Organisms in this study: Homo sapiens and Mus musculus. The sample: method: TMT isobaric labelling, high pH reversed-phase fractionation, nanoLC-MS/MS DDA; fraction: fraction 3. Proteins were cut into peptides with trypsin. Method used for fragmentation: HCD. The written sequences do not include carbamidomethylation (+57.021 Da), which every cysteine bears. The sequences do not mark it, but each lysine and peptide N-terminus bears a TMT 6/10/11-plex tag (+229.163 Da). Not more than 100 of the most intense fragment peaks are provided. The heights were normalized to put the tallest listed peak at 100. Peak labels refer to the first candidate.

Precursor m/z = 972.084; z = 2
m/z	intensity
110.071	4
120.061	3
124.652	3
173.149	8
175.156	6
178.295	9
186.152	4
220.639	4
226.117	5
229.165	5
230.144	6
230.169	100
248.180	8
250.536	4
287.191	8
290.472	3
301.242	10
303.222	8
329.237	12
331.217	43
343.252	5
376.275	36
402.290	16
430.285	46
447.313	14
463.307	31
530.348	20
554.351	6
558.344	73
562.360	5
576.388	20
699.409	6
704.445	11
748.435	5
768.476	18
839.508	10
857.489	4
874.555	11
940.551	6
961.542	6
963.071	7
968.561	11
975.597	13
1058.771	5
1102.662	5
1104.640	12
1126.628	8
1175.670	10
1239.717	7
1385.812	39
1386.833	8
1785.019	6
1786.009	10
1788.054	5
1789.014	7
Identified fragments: 376.275 is y1 +K | 463.307 is y2 +S | 576.388 is y3 +L | 704.445 is y4 +Q | 874.555 is y6 +GL | 975.597 is y7 +T | 1104.640 is y8 +E | 1175.670 is y9 +A | 1385.812 is y11 +PL | 331.217 is b1 +T | 430.285 is b2 +V | 558.344 is b3 +Q | 768.476 is b5 +PL | 839.508 is b6 +A | 968.561 is b7 +E | 1126.628 is b9 +TG | 1239.717 is b10 +L | 748.435 is y12-H2O++ | 303.222 is a1 | 402.290 is a2 | 530.348 is a3 | 963.071 is prec-H2O++ | 226.117 is internal-QP | 230.169 is intact tag
Candidate sequences:
* TVQPLAETGLQLSK - very strong, 99%
Formula: C81[13C]8H153N19[15N]2O26
Bond coverage: 12 of 13
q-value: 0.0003
Source protein: Acyl-CoA dehydrogenase family member 11 (Acad11, Q80XL6)
Residues: 342-355
Neutral mass: 1942.153 Da